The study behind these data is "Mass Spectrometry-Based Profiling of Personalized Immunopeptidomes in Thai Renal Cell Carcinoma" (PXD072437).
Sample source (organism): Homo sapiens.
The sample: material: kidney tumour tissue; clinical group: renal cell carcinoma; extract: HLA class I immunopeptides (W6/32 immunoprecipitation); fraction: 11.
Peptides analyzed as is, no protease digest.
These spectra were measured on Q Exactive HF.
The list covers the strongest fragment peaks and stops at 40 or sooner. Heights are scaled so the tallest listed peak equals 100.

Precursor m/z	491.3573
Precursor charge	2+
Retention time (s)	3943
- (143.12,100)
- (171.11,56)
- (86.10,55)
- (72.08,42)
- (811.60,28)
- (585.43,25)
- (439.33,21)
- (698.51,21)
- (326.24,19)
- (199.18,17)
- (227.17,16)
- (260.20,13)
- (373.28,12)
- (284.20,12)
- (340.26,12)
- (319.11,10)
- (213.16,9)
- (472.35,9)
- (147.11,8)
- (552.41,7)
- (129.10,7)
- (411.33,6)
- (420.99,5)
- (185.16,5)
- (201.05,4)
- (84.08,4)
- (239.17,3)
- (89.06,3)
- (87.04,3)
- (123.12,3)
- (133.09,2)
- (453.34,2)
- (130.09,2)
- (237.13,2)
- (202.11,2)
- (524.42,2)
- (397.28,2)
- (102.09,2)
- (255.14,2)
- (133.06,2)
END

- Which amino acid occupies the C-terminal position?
  Lysine [K].

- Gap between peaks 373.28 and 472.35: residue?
  gap=99.07; residue=valine (V); residue mass=99.07

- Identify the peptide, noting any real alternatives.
  1. AVLLLVILK 0.99

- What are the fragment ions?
    143.12 a2
  171.11 b2
  86.10 imm. L/I
  72.08 imm. V
  811.60 y7
  585.43 y5
  439.33 int VLLL
  698.51 y6
  326.24 int VLL
  199.18 int LL-CO
  227.17 int LL
  260.20 y2
  373.28 y3
  284.20 b3
  340.26 int LLL
  213.16 int VL
  472.35 y4
  147.11 y1
  129.10 y1-H2O
  185.16 int VL-CO
  84.08 imm. K-NH3
  130.09 y1-NH3
  397.28 b4

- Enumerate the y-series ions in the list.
  y1, y2, y3, y4, y5, y6 and y7.

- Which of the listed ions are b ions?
  b2, b3 and b4.